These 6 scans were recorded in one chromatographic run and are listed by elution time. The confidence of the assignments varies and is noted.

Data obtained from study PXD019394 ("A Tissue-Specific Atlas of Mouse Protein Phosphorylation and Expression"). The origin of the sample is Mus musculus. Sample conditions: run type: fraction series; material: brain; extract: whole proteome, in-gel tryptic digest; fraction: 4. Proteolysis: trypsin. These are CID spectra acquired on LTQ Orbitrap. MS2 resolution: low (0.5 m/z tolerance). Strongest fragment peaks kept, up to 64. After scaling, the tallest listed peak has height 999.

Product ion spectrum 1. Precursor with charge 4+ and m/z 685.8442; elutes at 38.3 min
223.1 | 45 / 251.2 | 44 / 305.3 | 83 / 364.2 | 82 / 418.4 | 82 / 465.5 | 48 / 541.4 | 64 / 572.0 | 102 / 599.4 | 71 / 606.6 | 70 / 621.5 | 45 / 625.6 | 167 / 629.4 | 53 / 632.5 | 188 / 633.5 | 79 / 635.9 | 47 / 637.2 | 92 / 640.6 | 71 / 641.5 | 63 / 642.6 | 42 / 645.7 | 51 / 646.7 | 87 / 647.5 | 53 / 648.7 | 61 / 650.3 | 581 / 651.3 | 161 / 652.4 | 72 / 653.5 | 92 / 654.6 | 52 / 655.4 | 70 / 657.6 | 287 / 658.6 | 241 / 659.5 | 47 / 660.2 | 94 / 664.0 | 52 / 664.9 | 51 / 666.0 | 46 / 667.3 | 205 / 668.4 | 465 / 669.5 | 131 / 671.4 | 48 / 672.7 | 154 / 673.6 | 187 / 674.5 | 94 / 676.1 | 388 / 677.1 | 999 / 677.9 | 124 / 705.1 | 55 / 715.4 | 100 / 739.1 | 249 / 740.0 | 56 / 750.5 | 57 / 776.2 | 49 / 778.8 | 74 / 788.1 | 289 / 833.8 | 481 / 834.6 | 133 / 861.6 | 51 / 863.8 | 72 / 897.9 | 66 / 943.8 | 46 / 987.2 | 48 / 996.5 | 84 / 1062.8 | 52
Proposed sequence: QIHFAAVSC(cam)GLN(deam)KPGTENSEAQKPR - about even / QIHFAAVSC(cam)GLNKPGTEN(deam)SEAQKPR - less likely / QIHFAAVSC(cam)GLNKPGTENSEAQKPR as its M+1 isotope - less likely
Deamidation and a 13C precursor both add about 1 Da.
Marked peaks for the leading candidate:
223.1 | 45 [?] / 251.2 | 44 [?] / 305.3 | 83 [?] / 364.2 | 82 [?] / 418.4 | 82 [?] / 465.5 | 48 [?] / 541.4 | 64 [?] / 572.0 | 102 [?] / 599.4 | 71 [y5] / 606.6 | 70 [?] / 621.5 | 45 [?] / 625.6 | 167 [?] / 629.4 | 53 [?] / 632.5 | 188 [?] / 633.5 | 79 [?] / 635.9 | 47 [?] / 637.2 | 92 [?] / 640.6 | 71 [?] / 641.5 | 63 [?] / 642.6 | 42 [?] / 645.7 | 51 [?] / 646.7 | 87 [?] / 647.5 | 53 [?] / 648.7 | 61 [?] / 650.3 | 581 [b12^2+] / 651.3 | 161 [?] / 652.4 | 72 [?] / 653.5 | 92 [?] / 654.6 | 52 [?] / 655.4 | 70 [?] / 657.6 | 287 [y12^2+] / 658.6 | 241 [?] / 659.5 | 47 [?] / 660.2 | 94 [?] / 664.0 | 52 [?] / 664.9 | 51 [?] / 666.0 | 46 [?] / 667.3 | 205 [?] / 668.4 | 465 [b6] / 669.5 | 131 [b6 M+1] / 671.4 | 48 [?] / 672.7 | 154 [?] / 673.6 | 187 [?] / 674.5 | 94 [?] / 676.1 | 388 [?] / 677.1 | 999 [?] / 677.9 | 124 [?] / 705.1 | 55 [?] / 715.4 | 100 [?] / 739.1 | 249 [?] / 740.0 | 56 [?] / 750.5 | 57 [b7-NH3] / 776.2 | 49 [?] / 778.8 | 74 [y14^2+] / 788.1 | 289 [y22^3+] / 833.8 | 481 [y23^3+] / 834.6 | 133 [?] / 861.6 | 51 [?] / 863.8 | 72 [?] / 897.9 | 66 [?] / 943.8 | 46 [?] / 987.2 | 48 [?] / 996.5 | 84 [b9-H2O] / 1062.8 | 52 [?]

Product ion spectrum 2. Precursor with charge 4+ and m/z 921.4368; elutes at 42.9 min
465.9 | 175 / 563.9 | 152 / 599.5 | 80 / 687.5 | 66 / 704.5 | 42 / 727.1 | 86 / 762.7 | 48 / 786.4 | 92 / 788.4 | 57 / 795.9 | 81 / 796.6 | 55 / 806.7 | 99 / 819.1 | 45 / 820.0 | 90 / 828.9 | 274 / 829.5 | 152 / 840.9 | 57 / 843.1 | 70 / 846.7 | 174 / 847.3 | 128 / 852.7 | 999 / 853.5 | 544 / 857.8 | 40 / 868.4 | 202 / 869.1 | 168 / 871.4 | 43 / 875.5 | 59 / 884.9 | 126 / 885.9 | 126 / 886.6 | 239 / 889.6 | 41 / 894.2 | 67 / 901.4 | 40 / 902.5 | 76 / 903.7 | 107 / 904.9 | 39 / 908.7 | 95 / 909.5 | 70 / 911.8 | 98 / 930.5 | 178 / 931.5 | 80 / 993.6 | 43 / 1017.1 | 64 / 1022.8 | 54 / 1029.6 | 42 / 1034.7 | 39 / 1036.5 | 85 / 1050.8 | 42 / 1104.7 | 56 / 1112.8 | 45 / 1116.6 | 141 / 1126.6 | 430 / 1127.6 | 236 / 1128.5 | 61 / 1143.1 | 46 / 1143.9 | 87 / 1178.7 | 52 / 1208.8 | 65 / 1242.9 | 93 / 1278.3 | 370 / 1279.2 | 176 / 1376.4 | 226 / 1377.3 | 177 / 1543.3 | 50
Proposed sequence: SPSSSPSSSAPEPQHSEHNLAAVAQAPVPEATGGAGDR as its M+2 isotope - more likely than not
Marked peaks:
465.9 | 175 [y10^2+] / 563.9 | 152 [y12^2+] / 599.5 | 80 [y13^2+] / 687.5 | 66 [?] / 704.5 | 42 [y8] / 727.1 | 86 [?] / 762.7 | 48 [?] / 786.4 | 92 [b9-H2O or b24^3+] / 788.4 | 57 [?] / 795.9 | 81 [?] / 796.6 | 55 [?] / 806.7 | 99 [?] / 819.1 | 45 [?] / 820.0 | 90 [?] / 828.9 | 274 [?] / 829.5 | 152 [?] / 840.9 | 57 [?] / 843.1 | 70 [?] / 846.7 | 174 [?] / 847.3 | 128 [a10] / 852.7 | 999 [b26^3+] / 853.5 | 544 [?] / 857.8 | 40 [?] / 868.4 | 202 [?] / 869.1 | 168 [?] / 871.4 | 43 [?] / 875.5 | 59 [b10] / 884.9 | 126 [b27^3+] / 885.9 | 126 [?] / 886.6 | 239 [?] / 889.6 | 41 [?] / 894.2 | 67 [?] / 901.4 | 40 [?] / 902.5 | 76 [?] / 903.7 | 107 [?] / 904.9 | 39 [?] / 908.7 | 95 [?] / 909.5 | 70 [?] / 911.8 | 98 [?] / 930.5 | 178 [y10] / 931.5 | 80 [y10 M+1] / 993.6 | 43 [?] / 1017.1 | 64 [?] / 1022.8 | 54 [b20^2+] / 1029.6 | 42 [y11] / 1034.7 | 39 [?] / 1036.5 | 85 [?] / 1050.8 | 42 [?] / 1104.7 | 56 [?] / 1112.8 | 45 [?] / 1116.6 | 141 [?] / 1126.6 | 430 [y12] / 1127.6 | 236 [y12 M+1] / 1128.5 | 61 [?] / 1143.1 | 46 [b23^2+] / 1143.9 | 87 [?] / 1178.7 | 52 [?] / 1208.8 | 65 [?] / 1242.9 | 93 [b25^2+] / 1278.3 | 370 [b26^2+] / 1279.2 | 176 [?] / 1376.4 | 226 [b28^2+] / 1377.3 | 177 [?] / 1543.3 | 50 [?]

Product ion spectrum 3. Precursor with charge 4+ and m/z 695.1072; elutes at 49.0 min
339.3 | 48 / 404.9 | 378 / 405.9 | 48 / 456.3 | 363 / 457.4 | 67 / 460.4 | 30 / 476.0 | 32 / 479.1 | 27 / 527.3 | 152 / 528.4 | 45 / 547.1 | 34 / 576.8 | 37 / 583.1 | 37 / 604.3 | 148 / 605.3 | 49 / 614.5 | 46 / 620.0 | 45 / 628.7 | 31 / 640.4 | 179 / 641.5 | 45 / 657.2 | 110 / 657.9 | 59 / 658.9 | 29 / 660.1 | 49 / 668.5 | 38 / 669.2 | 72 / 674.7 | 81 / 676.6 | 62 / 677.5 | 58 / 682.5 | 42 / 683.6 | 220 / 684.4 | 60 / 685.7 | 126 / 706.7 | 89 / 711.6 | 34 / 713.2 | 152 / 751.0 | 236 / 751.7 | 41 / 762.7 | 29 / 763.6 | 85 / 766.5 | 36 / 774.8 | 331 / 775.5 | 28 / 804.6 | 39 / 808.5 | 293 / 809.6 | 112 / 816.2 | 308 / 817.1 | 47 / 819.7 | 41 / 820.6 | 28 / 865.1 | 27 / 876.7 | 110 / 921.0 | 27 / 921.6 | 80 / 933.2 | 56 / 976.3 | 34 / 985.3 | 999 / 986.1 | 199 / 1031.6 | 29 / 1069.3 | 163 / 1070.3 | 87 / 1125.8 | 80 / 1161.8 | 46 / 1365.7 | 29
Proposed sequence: YSEATEHPGAPPQPPAPLQPALAPPSR as its M+1 isotope - more likely than not / YSEATEHPGAPPQ(deam)PPAPLQPALAPPSR - less likely
Deamidation and a 13C precursor both add about 1 Da.
Marked peaks for the leading candidate:
339.3 | 48 [?] / 404.9 | 378 [y8^2+] / 405.9 | 48 [?] / 456.3 | 363 [y4] / 457.4 | 67 [y4 M+1] / 460.4 | 30 [?] / 476.0 | 32 [?] / 479.1 | 27 [?] / 527.3 | 152 [y5] / 528.4 | 45 [y5 M+1] / 547.1 | 34 [?] / 576.8 | 37 [?] / 583.1 | 37 [?] / 604.3 | 148 [?] / 605.3 | 49 [?] / 614.5 | 46 [?] / 620.0 | 45 [?] / 628.7 | 31 [?] / 640.4 | 179 [y6] / 641.5 | 45 [y6 M+1] / 657.2 | 110 [?] / 657.9 | 59 [y13^2+] / 658.9 | 29 [?] / 660.1 | 49 [?] / 668.5 | 38 [?] / 669.2 | 72 [?] / 674.7 | 81 [b13-H2O^2+ or b13-NH3^2+] / 676.6 | 62 [?] / 677.5 | 58 [?] / 682.5 | 42 [?] / 683.6 | 220 [b13^2+] / 684.4 | 60 [?] / 685.7 | 126 [?] / 706.7 | 89 [y14^2+] / 711.6 | 34 [y7] / 713.2 | 152 [?] / 751.0 | 236 [?] / 751.7 | 41 [?] / 762.7 | 29 [?] / 763.6 | 85 [?] / 766.5 | 36 [?] / 774.8 | 331 [?] / 775.5 | 28 [?] / 804.6 | 39 [?] / 808.5 | 293 [y8] / 809.6 | 112 [y8 M+1] / 816.2 | 308 [b16^2+] / 817.1 | 47 [?] / 819.7 | 41 [?] / 820.6 | 28 [?] / 865.1 | 27 [?] / 876.7 | 110 [?] / 921.0 | 27 [b18^2+] / 921.6 | 80 [?] / 933.2 | 56 [?] / 976.3 | 34 [?] / 985.3 | 999 [b19^2+] / 986.1 | 199 [?] / 1031.6 | 29 [y10-H2O] / 1069.3 | 163 [b21^2+] / 1070.3 | 87 [?] / 1125.8 | 80 [b22^2+] / 1161.8 | 46 [?] / 1365.7 | 29 [b13]

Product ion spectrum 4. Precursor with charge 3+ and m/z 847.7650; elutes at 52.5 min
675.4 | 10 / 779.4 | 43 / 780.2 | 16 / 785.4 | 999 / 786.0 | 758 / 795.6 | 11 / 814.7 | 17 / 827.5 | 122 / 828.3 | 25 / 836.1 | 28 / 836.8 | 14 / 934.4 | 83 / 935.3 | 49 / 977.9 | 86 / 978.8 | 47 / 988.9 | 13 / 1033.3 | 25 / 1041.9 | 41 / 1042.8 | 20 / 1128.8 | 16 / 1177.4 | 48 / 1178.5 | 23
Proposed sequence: TSPC(pam)QSPTVPEYSAPSLPIRPSR - about even
Marked peaks:
675.4 | 10 [?] / 779.4 | 43 [?] / 780.2 | 16 [?] / 785.4 | 999 [y14^2+ or y21^3+] / 786.0 | 758 [?] / 795.6 | 11 [?] / 814.7 | 17 [?] / 827.5 | 122 [?] / 828.3 | 25 [?] / 836.1 | 28 [?] / 836.8 | 14 [?] / 934.4 | 83 [y17^2+] / 935.3 | 49 [?] / 977.9 | 86 [y18^2+] / 978.8 | 47 [?] / 988.9 | 13 [?] / 1033.3 | 25 [?] / 1041.9 | 41 [y19^2+] / 1042.8 | 20 [?] / 1128.8 | 16 [?] / 1177.4 | 48 [y21^2+] / 1178.5 | 23 [?]

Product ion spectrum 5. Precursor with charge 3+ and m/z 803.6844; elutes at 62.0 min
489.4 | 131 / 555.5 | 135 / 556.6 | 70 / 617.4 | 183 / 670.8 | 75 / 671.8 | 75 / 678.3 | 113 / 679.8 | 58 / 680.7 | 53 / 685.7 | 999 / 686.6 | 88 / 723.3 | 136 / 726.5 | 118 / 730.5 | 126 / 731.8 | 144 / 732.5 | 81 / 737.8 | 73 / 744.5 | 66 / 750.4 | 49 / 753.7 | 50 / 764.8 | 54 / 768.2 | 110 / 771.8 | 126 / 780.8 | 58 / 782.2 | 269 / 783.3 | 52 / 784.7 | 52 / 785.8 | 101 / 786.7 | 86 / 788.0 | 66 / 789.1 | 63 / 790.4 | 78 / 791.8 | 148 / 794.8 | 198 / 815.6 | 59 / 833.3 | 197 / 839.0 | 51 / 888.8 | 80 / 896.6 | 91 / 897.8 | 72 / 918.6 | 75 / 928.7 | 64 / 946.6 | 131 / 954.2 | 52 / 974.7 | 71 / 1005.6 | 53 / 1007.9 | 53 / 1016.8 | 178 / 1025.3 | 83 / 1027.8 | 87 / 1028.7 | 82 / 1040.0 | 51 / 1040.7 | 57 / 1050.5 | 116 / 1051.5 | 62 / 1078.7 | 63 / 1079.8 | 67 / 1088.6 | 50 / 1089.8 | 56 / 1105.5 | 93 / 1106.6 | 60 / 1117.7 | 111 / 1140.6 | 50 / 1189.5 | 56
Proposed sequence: ETVGDLEAMNEMNDELQENAR as its M+1 isotope - highly likely
PTMs: none; Calculated mass: 2407.0268 Da; Backbone bonds with an ion: 13 of 20
Marked peaks:
489.4 | 131 [y4] / 555.5 | 135 [?] / 556.6 | 70 [?] / 617.4 | 183 [y5] / 670.8 | 75 [?] / 671.8 | 75 [?] / 678.3 | 113 [?] / 679.8 | 58 [?] / 680.7 | 53 [?] / 685.7 | 999 [?] / 686.6 | 88 [?] / 723.3 | 136 [?] / 726.5 | 118 [b7-H2O] / 730.5 | 126 [y6] / 731.8 | 144 [y12^2+] / 732.5 | 81 [?] / 737.8 | 73 [?] / 744.5 | 66 [b7] / 750.4 | 49 [?] / 753.7 | 50 [?] / 764.8 | 54 [?] / 768.2 | 110 [?] / 771.8 | 126 [?] / 780.8 | 58 [?] / 782.2 | 269 [?] / 783.3 | 52 [?] / 784.7 | 52 [?] / 785.8 | 101 [?] / 786.7 | 86 [?] / 788.0 | 66 [?] / 789.1 | 63 [?] / 790.4 | 78 [?] / 791.8 | 148 [?] / 794.8 | 198 [?] / 815.6 | 59 [b8] / 833.3 | 197 [y14^2+] / 839.0 | 51 [?] / 888.8 | 80 [?] / 896.6 | 91 [b16^2+] / 897.8 | 72 [?] / 918.6 | 75 [?] / 928.7 | 64 [?] / 946.6 | 131 [b9] / 954.2 | 52 [y16^2+] / 974.7 | 71 [y8] / 1005.6 | 53 [?] / 1007.9 | 53 [?] / 1016.8 | 178 [?] / 1025.3 | 83 [b18^2+] / 1027.8 | 87 [?] / 1028.7 | 82 [?] / 1040.0 | 51 [?] / 1040.7 | 57 [?] / 1050.5 | 116 [?] / 1051.5 | 62 [?] / 1078.7 | 63 [?] / 1079.8 | 67 [?] / 1088.6 | 50 [y9] / 1089.8 | 56 [y19^2+] / 1105.5 | 93 [?] / 1106.6 | 60 [?] / 1117.7 | 111 [b20^2+] / 1140.6 | 50 [?] / 1189.5 | 56 [b11]

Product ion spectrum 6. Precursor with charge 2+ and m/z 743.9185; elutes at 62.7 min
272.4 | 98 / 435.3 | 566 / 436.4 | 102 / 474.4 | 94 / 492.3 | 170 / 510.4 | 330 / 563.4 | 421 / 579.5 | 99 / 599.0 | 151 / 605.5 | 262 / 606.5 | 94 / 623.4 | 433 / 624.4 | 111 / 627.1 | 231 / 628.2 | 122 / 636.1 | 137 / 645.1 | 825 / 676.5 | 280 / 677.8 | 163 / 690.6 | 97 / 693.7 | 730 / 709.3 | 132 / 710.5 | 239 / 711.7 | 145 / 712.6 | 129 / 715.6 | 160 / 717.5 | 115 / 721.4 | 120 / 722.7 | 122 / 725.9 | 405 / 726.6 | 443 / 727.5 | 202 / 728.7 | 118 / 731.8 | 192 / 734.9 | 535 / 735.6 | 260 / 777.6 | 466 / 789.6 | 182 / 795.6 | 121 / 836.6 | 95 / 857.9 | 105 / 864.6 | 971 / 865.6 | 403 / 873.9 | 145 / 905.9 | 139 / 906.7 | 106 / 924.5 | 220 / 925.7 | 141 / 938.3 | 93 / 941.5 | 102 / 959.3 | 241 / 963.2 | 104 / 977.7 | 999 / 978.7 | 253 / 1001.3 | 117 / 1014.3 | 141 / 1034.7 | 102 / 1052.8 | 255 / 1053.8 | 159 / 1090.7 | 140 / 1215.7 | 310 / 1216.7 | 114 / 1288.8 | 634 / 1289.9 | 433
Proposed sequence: TPPTLLSTLQYPR - almost certain
PTMs: none; Calculated mass: 1485.8191 Da; Backbone bonds with an ion: 10 of 12
Marked peaks:
272.4 | 98 [y2] / 435.3 | 566 [y3] / 436.4 | 102 [y3 M+1] / 474.4 | 94 [?] / 492.3 | 170 [b5-H2O] / 510.4 | 330 [b5] / 563.4 | 421 [y4] / 579.5 | 99 [?] / 599.0 | 151 [?] / 605.5 | 262 [b6-H2O] / 606.5 | 94 [b6-H2O M+1] / 623.4 | 433 [b6] / 624.4 | 111 [b6 M+1] / 627.1 | 231 [?] / 628.2 | 122 [?] / 636.1 | 137 [?] / 645.1 | 825 [y11^2+] / 676.5 | 280 [y5] / 677.8 | 163 [?] / 690.6 | 97 [?] / 693.7 | 730 [y12^2+] / 709.3 | 132 [?] / 710.5 | 239 [b7] / 711.7 | 145 [?] / 712.6 | 129 [?] / 715.6 | 160 [?] / 717.5 | 115 [?] / 721.4 | 120 [?] / 722.7 | 122 [?] / 725.9 | 405 [?] / 726.6 | 443 [?] / 727.5 | 202 [?] / 728.7 | 118 [?] / 731.8 | 192 [?] / 734.9 | 535 [parent-H2O^2+] / 735.6 | 260 [?] / 777.6 | 466 [y6] / 789.6 | 182 [?] / 795.6 | 121 [?] / 836.6 | 95 [?] / 857.9 | 105 [?] / 864.6 | 971 [y7] / 865.6 | 403 [y7 M+1] / 873.9 | 145 [?] / 905.9 | 139 [?] / 906.7 | 106 [?] / 924.5 | 220 [b9] / 925.7 | 141 [b9 M+1] / 938.3 | 93 [?] / 941.5 | 102 [?] / 959.3 | 241 [?] / 963.2 | 104 [?] / 977.7 | 999 [y8] / 978.7 | 253 [y8 M+1] / 1001.3 | 117 [?] / 1014.3 | 141 [?] / 1034.7 | 102 [b10-H2O] / 1052.8 | 255 [b10] / 1053.8 | 159 [b10 M+1] / 1090.7 | 140 [y9] / 1215.7 | 310 [b11] / 1216.7 | 114 [b11 M+1] / 1288.8 | 634 [y11] / 1289.9 | 433 [y11 M+1]